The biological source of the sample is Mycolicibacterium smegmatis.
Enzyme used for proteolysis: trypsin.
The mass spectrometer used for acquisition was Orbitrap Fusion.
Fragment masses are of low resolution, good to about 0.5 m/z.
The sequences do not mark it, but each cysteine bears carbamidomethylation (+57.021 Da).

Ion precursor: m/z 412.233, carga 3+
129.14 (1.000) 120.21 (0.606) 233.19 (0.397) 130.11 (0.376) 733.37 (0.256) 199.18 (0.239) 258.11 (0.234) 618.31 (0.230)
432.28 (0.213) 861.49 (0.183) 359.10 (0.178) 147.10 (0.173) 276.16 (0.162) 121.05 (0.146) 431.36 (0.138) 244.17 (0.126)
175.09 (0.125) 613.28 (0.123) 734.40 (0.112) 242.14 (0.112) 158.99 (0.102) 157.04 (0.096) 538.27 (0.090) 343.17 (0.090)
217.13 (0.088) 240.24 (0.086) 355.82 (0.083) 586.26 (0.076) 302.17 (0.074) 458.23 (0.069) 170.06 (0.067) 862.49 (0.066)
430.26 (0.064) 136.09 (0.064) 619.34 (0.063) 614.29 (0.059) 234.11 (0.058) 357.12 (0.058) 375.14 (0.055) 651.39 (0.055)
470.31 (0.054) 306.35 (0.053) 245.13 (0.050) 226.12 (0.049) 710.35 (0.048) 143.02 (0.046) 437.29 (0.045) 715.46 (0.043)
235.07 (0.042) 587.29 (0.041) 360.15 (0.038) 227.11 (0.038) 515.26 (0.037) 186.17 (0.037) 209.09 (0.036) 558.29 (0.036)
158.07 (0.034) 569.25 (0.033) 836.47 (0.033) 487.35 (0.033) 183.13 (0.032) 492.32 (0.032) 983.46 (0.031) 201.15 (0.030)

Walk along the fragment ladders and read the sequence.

With m/z 412.233 and charge 3+, the precursor has a neutral mass of 1233.677 Da.

y series | from C-terminus | start H2O + H+ (19.018):
y1 147.10: +128.08 = K/Q
y2 276.16: +129.06 = E
y3 375.14: +98.98 = V
y4 432.28: +57.14 = G
y5 618.31: +186.03 = W
y6 733.37: +115.06 = D
y7 861.49: +128.12 = K/Q
Remainder from the last y ion to MH+: 373.19 = an open gap

What the steps support is <373.19>(K/Q)DWGVE(K/Q); they leave the rest open.

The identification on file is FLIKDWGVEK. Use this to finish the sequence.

- FLI: calculated 373.237, observed 373.19
Calculated mass 1233.676 Da; observed 1233.677 Da.

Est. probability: 99%
Explained peaks:
120.21  imm(F)
129.14  y1-H2O
147.10  y1
158.99  imm(W)
233.19  a2
244.17  b2-NH3
258.11  y2-H2O
276.16  y2
375.14  y3
431.36  y7++
432.28  y4
618.31  y5
619.34  y5 13C
733.37  y6
734.40  y6 13C
861.49  y7
862.49  y7 13C